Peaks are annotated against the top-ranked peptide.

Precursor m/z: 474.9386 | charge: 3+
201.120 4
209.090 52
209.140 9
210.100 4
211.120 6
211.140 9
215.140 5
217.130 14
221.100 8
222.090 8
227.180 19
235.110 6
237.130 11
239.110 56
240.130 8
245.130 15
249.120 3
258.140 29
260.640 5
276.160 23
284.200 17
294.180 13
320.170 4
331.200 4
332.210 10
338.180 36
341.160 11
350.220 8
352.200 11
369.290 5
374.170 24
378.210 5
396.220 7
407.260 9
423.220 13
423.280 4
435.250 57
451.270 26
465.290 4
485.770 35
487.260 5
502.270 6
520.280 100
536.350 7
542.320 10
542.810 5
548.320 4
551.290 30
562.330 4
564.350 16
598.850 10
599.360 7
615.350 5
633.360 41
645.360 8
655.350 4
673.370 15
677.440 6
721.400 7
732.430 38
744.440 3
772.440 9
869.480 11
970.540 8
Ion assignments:
276.160 → y2 +EK
423.220 → y3 +F
520.280 → y4 +P
260.640 → y4++
633.360 → y5 +L
732.430 → y6 +V
869.480 → y7 +H
435.250 → y7++
970.540 → y8 +T
485.770 → y8++
542.320 → y9++ +I
598.850 → y10++ +L
258.140 → y2-H2O
502.270 → y4-H2O
615.350 → y5-H2O
209.090 → b2-H2O
673.370 → b6-H2O
772.440 → b7-H2O
215.140 → int. IT
245.130 → int. PF
320.170 → int. THV-H2O
338.180 → int. THV
350.220 → int. HVL
352.200 → int. ITH
374.170 → int. PFE
451.270 → int. ITHV
Peptide: EPLITHVLPFEK (99%)
Theoretical neutral mass: 1421.7919 Da
Precursor mass error: +1.5 ppm
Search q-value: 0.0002
Peptide ends: one end was not made by the enzyme
Order taken from the database: E1-P2, E11-K12

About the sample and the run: Species sampled: Rattus norvegicus. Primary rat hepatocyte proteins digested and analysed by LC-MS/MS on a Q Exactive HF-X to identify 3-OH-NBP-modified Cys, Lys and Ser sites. Cleaved with trypsin. The instrument in this experiment was Q Exactive HF-X.